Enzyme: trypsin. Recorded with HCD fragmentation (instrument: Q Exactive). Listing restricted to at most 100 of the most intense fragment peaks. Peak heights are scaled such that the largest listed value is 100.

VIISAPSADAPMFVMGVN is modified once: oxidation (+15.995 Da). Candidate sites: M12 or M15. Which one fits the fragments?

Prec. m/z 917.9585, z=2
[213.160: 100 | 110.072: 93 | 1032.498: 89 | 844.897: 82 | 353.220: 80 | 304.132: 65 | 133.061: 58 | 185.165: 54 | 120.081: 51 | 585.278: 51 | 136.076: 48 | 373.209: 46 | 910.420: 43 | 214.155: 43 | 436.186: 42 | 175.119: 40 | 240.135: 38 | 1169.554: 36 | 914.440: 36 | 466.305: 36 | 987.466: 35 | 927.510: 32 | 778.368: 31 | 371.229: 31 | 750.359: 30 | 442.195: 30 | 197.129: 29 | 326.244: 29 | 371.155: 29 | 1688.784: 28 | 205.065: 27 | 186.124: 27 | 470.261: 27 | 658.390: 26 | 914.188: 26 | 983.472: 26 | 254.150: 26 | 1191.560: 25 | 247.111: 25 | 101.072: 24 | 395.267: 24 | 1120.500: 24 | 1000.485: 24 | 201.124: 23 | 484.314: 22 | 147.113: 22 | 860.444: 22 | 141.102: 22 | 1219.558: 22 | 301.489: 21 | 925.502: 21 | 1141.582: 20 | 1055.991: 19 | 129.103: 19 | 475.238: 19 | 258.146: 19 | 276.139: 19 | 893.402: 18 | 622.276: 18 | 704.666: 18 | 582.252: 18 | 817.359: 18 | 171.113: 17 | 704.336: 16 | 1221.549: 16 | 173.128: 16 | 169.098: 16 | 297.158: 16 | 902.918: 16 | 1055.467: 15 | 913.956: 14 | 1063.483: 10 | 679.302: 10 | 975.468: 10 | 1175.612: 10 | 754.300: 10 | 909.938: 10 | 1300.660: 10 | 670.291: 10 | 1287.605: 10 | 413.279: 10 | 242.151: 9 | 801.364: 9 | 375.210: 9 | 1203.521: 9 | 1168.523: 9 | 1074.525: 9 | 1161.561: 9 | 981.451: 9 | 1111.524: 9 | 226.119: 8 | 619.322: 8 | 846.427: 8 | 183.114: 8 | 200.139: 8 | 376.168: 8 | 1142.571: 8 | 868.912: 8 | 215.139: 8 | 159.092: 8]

Putting the modification on M15 matches y(4) at 436.186 and b(13) at 1300.660; putting it on M12 does not. VIISAPSADAPMFVM[Oxidation]GVN, with M15 as the site.

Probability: 99%
Fragment ions:
- b(2), 213.16
- int VM[Oxidation]G, 304.13
- y(1), 133.06
- a(2), 185.17
- imm(F), 120.08
- y(8), 910.42
- y(4), 436.19
- b(5)-H2O, 466.31
- int PSADA, 442.20
- b(3), 326.24
- int PSAD, 371.16
- b(4)-H2O, 395.27
- b(5), 484.31
- b(10), 925.50
- int PMFV, 475.24
- y(8)-NH3, 893.40
- int PMFVM[Oxidation], 622.28
- b(13), 1300.66
- y(13)-CH4SO, 1287.61
- b(4), 413.28
- y(9), 981.45
- int PMF, 376.17